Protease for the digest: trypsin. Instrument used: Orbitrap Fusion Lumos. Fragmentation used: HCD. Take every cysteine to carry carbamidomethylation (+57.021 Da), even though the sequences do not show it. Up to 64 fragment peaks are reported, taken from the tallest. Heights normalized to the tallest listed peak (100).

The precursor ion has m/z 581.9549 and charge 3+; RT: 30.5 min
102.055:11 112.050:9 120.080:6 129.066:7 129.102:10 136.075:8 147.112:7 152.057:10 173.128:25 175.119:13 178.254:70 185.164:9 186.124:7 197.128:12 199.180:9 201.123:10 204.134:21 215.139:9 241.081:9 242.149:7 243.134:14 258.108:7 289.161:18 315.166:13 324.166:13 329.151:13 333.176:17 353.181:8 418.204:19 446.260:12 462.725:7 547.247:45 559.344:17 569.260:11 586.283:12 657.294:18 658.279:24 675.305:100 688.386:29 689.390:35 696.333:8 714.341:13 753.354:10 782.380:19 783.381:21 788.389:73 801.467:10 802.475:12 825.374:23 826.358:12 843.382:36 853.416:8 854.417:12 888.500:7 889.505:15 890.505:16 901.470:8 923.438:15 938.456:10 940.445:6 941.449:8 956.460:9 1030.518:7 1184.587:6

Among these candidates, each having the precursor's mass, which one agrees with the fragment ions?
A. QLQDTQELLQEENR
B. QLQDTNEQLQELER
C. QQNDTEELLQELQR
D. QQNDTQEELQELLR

QLQDTQELLQEENR (A). Per candidate, the matched b and y ions number 13 for A, 3 for B, 1 for C and 1 for D.

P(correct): 0.99
Interpreted peaks: 102.055 -> Imm-E, 175.119 -> y1, 215.139 -> internal EL-CO, 242.149 -> b2, 243.134 -> internal EL, 258.108 -> internal QE, 289.161 -> y2, 329.151 -> y5-H2O++, 353.181 -> b3-NH3, 418.204 -> y3, 547.247 -> y4, 569.260 -> b5-NH3, 586.283 -> b5, 657.294 -> y5-H2O, 658.279 -> y5-NH3, 675.305 -> y5, 696.333 -> b6-H2O, 714.341 -> b6, 788.389 -> y6, 825.374 -> b7-H2O, 826.358 -> b7-NH3, 843.382 -> b7, 901.470 -> y7, 938.456 -> b8-H2O, 956.460 -> b8, 1030.518 -> y8